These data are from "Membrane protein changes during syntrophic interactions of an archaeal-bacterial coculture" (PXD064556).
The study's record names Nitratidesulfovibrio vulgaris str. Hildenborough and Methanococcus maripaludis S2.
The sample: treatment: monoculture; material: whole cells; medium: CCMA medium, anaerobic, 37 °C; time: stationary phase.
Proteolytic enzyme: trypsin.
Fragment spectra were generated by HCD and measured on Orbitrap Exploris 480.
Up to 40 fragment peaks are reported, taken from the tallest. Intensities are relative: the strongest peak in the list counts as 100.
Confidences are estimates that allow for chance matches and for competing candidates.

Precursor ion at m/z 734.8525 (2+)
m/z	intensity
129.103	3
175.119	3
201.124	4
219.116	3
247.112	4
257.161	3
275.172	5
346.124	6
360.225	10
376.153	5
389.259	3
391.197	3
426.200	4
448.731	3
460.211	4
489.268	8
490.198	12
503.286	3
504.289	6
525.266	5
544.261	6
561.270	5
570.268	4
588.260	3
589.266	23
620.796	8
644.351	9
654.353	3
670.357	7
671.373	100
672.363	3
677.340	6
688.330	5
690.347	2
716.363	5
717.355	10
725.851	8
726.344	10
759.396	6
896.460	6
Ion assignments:
175.119,y1 +R
544.261,y4 +HMT
672.363,y5 +K
759.396,y6 +S
896.460,y7 +H
448.731,y7++
570.268,y9++ +NE
620.796,y10++ +T
677.340,y11++ +L
654.353,y5-H2O
561.270,y9-H2O++
426.200,b4-H2O
588.260,b10-H2O++
201.124,a2
725.851,precursor-H2O++
726.344,precursor-NH3++
Ranked matches:
1. DLTNEHSKHMTR	99%
PTMs: none; Chemical formula: C59H97N21O21S; Precursor mass error: +1.1 ppm; Explained intensity: 25%; Bond coverage: 8 of 11; Source protein: Small ribosomal subunit protein eS1 (rps3ae, Q6LZG0); Location: 60-71; Species: Methanococcus maripaludis; Order not fixed by the main ion series: N4-E5, H9-T11